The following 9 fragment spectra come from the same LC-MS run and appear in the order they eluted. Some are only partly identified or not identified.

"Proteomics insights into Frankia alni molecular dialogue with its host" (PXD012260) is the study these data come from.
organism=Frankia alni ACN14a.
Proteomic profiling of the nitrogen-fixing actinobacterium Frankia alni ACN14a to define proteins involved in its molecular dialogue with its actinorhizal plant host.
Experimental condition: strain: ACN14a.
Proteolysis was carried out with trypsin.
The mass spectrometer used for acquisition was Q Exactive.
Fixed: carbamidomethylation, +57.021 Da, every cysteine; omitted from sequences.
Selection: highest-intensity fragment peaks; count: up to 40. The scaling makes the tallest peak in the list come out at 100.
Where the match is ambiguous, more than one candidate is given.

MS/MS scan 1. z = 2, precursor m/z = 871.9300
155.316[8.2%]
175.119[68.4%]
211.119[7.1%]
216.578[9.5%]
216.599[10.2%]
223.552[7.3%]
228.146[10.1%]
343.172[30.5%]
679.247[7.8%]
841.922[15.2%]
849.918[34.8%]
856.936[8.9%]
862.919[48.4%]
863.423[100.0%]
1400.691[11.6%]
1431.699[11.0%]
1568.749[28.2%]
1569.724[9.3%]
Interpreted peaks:
175.119: y1
1400.691: y15
228.146: b2
343.172: b3
1431.699: b16
1568.749: b17
211.119: b2-NH3
862.919: prec-H2O²⁺
863.423: prec-NH3²⁺
Suggested sequence: ARDTAGSAAGSASQTVHR - 0.60 / something unlisted - 0.40
Measured neutral mass: 1741.845 Da

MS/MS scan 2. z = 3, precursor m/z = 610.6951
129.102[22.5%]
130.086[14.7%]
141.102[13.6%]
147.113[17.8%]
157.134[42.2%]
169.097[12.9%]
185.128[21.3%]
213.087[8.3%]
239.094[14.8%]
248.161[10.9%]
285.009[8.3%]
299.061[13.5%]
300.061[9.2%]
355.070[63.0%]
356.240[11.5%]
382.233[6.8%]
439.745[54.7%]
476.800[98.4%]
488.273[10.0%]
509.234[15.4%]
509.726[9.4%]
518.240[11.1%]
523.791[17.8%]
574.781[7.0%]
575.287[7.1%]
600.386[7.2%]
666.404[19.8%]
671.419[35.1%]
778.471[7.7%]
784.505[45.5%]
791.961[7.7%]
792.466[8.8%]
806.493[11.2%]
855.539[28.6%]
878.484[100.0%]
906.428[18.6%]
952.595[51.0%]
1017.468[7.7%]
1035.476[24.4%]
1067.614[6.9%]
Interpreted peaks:
147.113: y1
248.161: y2
600.386: y5
671.419: y6
784.505: y7
855.539: y8
952.595: y9
476.800: y9²⁺
1067.614: y10
356.240: b3
666.404: b7
382.233: b8²⁺
878.484: b9
439.745: b9²⁺
488.273: b10²⁺
523.791: b11²⁺
791.961: b16²⁺
129.102: y1-H2O
130.086: y1-NH3
141.102: internal PA-CO
157.134: internal AL-CO
169.097: internal PA
185.128: internal AL
213.087: internal PD
792.466: b16²⁺ M+1
Suggested sequence: AKRPVGGPDPALARPVTK - 0.99
Intensity explained: 75%
Measured neutral mass: 1829.063 Da

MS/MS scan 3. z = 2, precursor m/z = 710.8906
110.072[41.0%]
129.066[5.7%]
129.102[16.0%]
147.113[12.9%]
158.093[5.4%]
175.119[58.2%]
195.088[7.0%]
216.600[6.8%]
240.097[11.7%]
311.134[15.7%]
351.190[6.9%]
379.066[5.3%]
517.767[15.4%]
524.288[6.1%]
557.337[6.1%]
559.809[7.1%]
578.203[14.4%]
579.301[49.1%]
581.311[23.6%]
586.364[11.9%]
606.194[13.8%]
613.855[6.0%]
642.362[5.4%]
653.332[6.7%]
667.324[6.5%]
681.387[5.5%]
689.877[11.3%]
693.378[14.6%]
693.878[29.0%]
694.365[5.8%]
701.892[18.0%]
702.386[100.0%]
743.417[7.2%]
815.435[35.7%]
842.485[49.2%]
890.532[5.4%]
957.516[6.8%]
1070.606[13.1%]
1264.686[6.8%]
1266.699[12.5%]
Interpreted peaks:
175.119: y1
743.417: y7
842.485: y8
957.516: y9
1070.606: y10
613.855: y11²⁺
642.362: y12²⁺
195.088: b2
351.190: b3
579.301: b5
890.532: b8
559.809: b10²⁺
158.093: y1-NH3
1266.699: y12-NH3
701.892: prec-H2O²⁺
702.386: prec-NH3²⁺
129.066: internal AG
110.072: imm H
Suggested sequence: HGRIDVLVNNAGR - 0.99
Intensity explained: 59%
Measured neutral mass: 1419.767 Da

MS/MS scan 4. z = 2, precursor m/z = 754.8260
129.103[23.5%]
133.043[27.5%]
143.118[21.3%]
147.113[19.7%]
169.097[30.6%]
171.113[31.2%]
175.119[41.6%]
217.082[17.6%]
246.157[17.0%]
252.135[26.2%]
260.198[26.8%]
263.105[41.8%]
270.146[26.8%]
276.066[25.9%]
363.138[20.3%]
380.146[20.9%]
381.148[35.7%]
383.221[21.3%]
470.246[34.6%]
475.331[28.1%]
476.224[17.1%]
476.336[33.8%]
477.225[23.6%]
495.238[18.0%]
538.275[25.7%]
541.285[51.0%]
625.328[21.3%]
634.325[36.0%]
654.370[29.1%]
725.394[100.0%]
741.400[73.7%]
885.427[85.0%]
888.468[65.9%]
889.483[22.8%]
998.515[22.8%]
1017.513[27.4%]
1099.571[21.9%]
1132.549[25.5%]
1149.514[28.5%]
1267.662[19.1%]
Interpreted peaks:
175.119: y1
246.157: y2
383.221: y3
470.246: y4
541.285: y5
654.370: y6
741.400: y7
888.468: y8
1017.513: y9
1132.549: y10
217.082: b2
133.043: imm C(cam)
Suggested sequence: TDCDEFSLASHAR - 0.99
Intensity explained: 34%
Measured neutral mass: 1507.637 Da

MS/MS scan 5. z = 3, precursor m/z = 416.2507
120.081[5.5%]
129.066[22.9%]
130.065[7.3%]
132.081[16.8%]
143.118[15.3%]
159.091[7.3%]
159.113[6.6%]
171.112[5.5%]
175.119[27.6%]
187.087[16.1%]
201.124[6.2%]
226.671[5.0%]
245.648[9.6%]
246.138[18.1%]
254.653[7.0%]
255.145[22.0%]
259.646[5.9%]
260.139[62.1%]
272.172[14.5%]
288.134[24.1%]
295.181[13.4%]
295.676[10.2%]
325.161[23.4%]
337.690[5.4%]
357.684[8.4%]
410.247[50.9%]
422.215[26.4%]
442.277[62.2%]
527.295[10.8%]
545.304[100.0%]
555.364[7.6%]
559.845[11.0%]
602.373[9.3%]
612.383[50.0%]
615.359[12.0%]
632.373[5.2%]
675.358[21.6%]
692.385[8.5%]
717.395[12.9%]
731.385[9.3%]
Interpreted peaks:
175.119: y1
272.172: y2
442.277: y4
555.364: y5
612.383: y6
559.845: y11²⁺
692.385: b7
255.145: y2-NH3
325.161: b3-NH3
422.215: b4-NH3
259.646: b5-H2O²⁺
260.139: b5-NH3²⁺
675.358: b7-NH3
337.690: b7-H2O²⁺
410.247: prec-H2O³⁺
143.118: internal GL-CO
171.112: internal GL
Suggested sequence: QGRPPVGLGLPR - 0.99
Intensity explained: 55%
Measured neutral mass: 1245.730 Da

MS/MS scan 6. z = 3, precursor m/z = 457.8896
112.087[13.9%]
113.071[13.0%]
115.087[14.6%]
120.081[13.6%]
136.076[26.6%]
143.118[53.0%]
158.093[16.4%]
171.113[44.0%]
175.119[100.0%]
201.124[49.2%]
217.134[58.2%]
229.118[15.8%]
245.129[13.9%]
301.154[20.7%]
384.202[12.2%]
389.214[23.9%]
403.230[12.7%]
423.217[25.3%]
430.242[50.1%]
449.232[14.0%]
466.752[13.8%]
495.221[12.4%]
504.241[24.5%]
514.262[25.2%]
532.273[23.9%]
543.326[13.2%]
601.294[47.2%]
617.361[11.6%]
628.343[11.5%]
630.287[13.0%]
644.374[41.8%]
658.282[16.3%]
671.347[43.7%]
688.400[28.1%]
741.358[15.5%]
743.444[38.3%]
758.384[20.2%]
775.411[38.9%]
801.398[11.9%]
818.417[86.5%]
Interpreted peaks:
175.119: y1
389.214: y3
504.241: y4
601.294: y5
301.154: y5²⁺
495.221: b4
658.282: b5
158.093: y1-NH3
630.287: a5
112.087: imm R-NH3
136.076: imm Y
Suggested sequence: LEDHYLPDVDR - 0.99
Intensity explained: 28%
Measured neutral mass: 1370.647 Da
Likely co-fragmented peptide: AVVTLPGTR, 2+, precursor 457.28. Ions: b2 171.113, y4 430.242, y5 543.326, y6 644.374, y7 743.444

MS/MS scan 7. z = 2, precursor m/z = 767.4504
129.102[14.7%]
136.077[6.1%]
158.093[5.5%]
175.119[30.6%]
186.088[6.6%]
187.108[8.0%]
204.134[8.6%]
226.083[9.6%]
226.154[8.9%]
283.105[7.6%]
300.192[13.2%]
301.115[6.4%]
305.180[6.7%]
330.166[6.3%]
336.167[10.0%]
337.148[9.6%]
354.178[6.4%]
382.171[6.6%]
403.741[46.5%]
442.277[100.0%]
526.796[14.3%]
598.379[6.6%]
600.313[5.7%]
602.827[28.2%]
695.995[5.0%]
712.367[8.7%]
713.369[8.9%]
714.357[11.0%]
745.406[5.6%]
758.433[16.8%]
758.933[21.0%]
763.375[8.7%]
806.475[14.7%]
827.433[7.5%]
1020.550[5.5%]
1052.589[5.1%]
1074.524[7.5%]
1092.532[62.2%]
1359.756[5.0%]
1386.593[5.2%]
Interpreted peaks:
175.119: y1
598.379: y5
806.475: y7
403.741: y7²⁺
187.108: b2
300.192: b3
158.093: y1-NH3
758.933: prec-NH3²⁺
330.166: internal TLD
Suggested sequence: SVLVTLDHAPGLRR - 0.90
Intensity explained: 27%
Measured neutral mass: 1532.886 Da

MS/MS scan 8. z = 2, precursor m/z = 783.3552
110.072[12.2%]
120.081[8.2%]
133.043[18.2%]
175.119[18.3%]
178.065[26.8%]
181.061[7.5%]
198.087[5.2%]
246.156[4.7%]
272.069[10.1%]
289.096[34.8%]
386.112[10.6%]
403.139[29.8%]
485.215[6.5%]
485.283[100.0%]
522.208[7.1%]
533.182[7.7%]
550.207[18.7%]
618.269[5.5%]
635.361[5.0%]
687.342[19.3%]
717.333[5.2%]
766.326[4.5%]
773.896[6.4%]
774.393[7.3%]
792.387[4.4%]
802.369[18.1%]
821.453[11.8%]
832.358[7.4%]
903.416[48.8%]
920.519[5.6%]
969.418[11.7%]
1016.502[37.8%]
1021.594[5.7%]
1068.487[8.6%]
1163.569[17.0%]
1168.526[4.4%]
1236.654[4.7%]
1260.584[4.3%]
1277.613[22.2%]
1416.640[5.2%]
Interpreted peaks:
175.119: y1
246.156: y2
485.283: y5
687.342: y7
802.369: y8
903.416: y9
1016.502: y10
1163.569: y11
1277.613: y12
289.096: b2
403.139: b3
550.207: b4
1260.584: y12-NH3
272.069: b2-NH3
386.112: b3-NH3
533.182: b4-NH3
133.043: a1
120.081: imm F
Suggested sequence: CQNFLTDSDPAAAR - 0.99
Intensity explained: 72%
Measured neutral mass: 1564.696 Da

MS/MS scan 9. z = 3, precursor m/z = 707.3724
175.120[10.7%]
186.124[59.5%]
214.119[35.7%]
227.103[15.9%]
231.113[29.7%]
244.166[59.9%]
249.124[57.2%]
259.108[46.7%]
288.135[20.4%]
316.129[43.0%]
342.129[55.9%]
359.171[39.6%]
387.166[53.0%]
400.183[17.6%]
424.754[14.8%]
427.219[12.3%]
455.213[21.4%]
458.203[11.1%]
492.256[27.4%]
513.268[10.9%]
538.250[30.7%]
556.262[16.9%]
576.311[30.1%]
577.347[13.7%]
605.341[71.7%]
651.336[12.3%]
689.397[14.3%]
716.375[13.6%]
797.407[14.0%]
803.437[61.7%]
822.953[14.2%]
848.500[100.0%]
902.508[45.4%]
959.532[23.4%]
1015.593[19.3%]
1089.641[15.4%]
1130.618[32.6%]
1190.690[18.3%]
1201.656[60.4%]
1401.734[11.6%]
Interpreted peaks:
244.166: y2
848.500: y8
424.754: y8²⁺
1089.641: y10
1190.690: y11
822.953: y15²⁺
959.532: y9-NH3
259.108: b2-H2O
316.129: b3-H2O
387.166: b4-H2O
458.203: b5-H2O
249.124: a2
342.129: internal PED
455.213: internal PEDL
492.256: internal PSGLH
556.262: internal PEDLT
605.341: internal PSGLHI
Suggested sequence: EFGAAPEDLTLQPSGLHIPK - 0.90
Intensity explained: 52%
Measured neutral mass: 2119.095 Da
Likely co-fragmented peptide: NVADLVNISSVAGR, 2+, precursor 707.89. Ions: y1 175.120, b2 214.119, b4 400.183, b5 513.268, y6 576.311, y7 689.397, y8 803.437, y9 902.508, y10 1015.593, y11 1130.618, y12 1201.656